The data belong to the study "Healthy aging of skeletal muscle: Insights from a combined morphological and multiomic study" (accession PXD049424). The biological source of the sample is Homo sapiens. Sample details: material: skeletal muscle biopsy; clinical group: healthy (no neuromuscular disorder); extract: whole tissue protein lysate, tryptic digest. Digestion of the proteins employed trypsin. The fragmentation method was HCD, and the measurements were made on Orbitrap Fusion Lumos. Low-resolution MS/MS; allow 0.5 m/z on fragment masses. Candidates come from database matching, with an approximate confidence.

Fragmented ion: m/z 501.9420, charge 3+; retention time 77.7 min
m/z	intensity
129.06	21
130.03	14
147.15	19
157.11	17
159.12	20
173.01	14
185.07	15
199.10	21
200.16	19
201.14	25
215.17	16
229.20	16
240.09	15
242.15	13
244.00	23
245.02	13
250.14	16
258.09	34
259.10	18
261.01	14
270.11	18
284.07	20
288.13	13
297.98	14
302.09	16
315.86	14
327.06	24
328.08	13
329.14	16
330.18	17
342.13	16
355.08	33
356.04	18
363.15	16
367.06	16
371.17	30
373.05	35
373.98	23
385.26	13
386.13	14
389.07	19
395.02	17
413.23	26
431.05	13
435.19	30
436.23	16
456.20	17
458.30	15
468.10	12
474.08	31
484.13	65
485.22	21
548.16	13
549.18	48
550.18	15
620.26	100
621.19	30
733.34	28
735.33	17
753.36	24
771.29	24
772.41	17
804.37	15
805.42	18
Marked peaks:
* 147.15 = y1
* 250.14 = y2
* 363.15 = y3
* 549.18 = y5
* 620.26 = y6
* 733.34 = y7
* 367.06 = y7++
* 804.37 = y8
* 258.09 = b2
* 373.05 = b3
* 771.29 = b7
* 386.13 = b7++
* 129.06 = y1-H2O
* 355.08 = b3-H2O
* 753.36 = b7-H2O
* 550.18 = y5 M+1
* 621.19 = y6 M+1
Peptide: EKDILTAIAADLCK, 99%
Formula: C65H114N16O22S; Theoretical neutral mass: 1502.8014 Da; Precursor mass error: +1.8 ppm; Cleavages seen: 9 of 13; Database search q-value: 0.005; Taxon: Homo sapiens; Order not shown by the fragments: E1-K2, I4-T6, A10-D11